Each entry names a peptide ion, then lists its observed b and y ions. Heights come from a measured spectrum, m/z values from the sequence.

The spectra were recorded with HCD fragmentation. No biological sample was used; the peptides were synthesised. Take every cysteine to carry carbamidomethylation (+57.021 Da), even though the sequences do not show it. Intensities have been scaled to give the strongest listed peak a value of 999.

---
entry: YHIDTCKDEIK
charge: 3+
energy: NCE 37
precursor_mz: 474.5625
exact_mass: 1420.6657
mz: [147.113,260.197,301.130,389.239,396.700,414.214,447.223,504.266,504.737,517.224,529.241,561.279,629.808,630.288,632.361,790.319,792.392,893.440,1008.467]
I: [539,280,999,60,40,170,100,250,60,40,120,40,20,70,140,50,80,60,110]
label: ["y1","y2","b2","y3","y6++","b3","y7++","y4","y8++","b8++","b4","y9++","y10++","b5","y5","b6","y6","y7","y8"]

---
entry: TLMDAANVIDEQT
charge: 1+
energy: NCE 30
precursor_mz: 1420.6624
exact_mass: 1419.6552
mz: [215.139,248.124,461.206,603.281,717.324,816.392]
I: [211,144,278,522,411,999]
label: ["b2","y2","b4","b6","b7","b8"]

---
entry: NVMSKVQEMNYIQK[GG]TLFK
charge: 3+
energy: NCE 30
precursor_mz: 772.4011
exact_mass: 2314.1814
mz: [147.113,214.119,294.181,345.159,407.265,496.300,508.313,577.832,581.273,659.354,662.805,750.451,787.413,878.509,916.456,942.506,986.022,991.594,1047.496,1051.542,1154.657,1161.539,1268.700,1528.783]
I: [190,599,280,150,130,110,230,70,60,110,190,260,80,779,120,170,410,539,90,999,220,160,170,70]
label: ["y1","b2","y2","b3","y3","y7++","y4","y8++","b10++","b6","b11++","y5","b7","y6","b8","y14++","y15++","y7","b9","y16++","y8","b10","y9","y11"]